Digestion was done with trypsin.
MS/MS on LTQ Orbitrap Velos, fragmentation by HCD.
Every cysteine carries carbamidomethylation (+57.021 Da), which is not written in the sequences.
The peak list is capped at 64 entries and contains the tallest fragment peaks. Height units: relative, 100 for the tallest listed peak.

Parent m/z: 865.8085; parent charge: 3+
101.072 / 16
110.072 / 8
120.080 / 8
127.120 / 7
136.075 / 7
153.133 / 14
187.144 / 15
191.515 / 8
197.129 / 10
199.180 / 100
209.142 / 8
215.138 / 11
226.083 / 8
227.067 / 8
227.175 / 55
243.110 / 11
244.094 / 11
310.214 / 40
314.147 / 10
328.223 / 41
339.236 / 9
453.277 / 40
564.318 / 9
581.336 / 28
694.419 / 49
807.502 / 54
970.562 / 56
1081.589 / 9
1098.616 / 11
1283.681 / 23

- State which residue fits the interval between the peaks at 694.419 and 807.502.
  gap=113.083; residue=leucine or isoleucine (L/I); residue mass=113.084

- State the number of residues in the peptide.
  23 residues in total.

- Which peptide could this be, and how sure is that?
  IITITGTQDQIQNAQYLLQNSVK(+6.02)
Match confidence: very strong, 99%

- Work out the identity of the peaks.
  a2 = 199.180 | y8 = 970.562 | b2 = 227.175 | y7 = 807.502 | y6 = 694.419 | b3 = 328.223 | b3-18 = 310.214 | y4 = 453.277 | y5 = 581.336 | immonium Q = 101.072 | IT-28 internal = 187.144 | y1 = 153.133 | QN internal = 243.110 | IT internal = 215.138 | y9 = 1098.616 | QD internal = 244.094 | IT-18 internal = 197.129 | QNA internal = 314.147 | y9-17 = 1081.589 | y3 = 339.236 | immonium Y = 136.075

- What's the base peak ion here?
  The ion a2 accounts for m/z 199.180: the first 2 residues (II), charge 1+, minus CO.

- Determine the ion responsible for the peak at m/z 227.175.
  The peak at m/z 227.175 comes from b2, that is, the first 2 residues (II), charge 1+.

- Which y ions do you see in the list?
  y1, y3, y4, y5, y6, y7, y8 and y9.

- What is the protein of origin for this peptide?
  Heterogeneous nuclear ribonucleoprotein K (Hnrnpk, P61979), residues 434 to 456.